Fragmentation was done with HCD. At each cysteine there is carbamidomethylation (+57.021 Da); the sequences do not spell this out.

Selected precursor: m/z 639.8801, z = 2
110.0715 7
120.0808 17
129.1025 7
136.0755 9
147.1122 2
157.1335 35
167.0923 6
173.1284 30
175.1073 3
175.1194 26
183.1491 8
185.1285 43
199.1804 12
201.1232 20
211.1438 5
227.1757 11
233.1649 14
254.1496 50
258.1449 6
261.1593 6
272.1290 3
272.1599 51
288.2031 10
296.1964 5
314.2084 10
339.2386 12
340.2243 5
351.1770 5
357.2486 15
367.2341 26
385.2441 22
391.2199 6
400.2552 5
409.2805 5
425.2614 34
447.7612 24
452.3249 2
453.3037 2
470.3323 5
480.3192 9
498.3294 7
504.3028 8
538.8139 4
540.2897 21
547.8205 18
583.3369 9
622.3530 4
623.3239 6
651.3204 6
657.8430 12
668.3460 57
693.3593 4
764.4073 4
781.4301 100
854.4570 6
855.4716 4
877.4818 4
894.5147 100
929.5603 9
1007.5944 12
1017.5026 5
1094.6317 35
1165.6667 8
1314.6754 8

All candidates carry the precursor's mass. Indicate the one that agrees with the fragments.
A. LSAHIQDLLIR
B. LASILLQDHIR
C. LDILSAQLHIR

LASILLQDHIR (B).

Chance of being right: 0.99
Fragment ions: 894.51 y7; 781.43 y6; 668.35 y5; 272.16 b3; 254.15 b3-18; 185.13 b2; 1094.63 y9; 157.13 a2; 425.26 y3; 173.13 internal-SI-28; 175.12 y1; 367.23 b4-18; 447.76 y7(2+); 385.24 b4; 540.29 y4; 201.12 internal-SI; 547.82 y9(2+); 357.25 a4; 1007.59 y8; 199.18 internal-IL-28; 227.18 internal-IL; 314.21 internal-SIL; 288.20 y2; 480.32 b5-18; 583.34 y10(2+); 504.30 y8(2+); 1165.67 y10; 498.33 b5; 110.07 immonium H; 391.22 y6(2+); 651.32 y5-17; 296.20 internal-SIL-18; 470.33 a5; 764.41 y6-17; 877.48 y7-17; 538.81 y9-18(2+)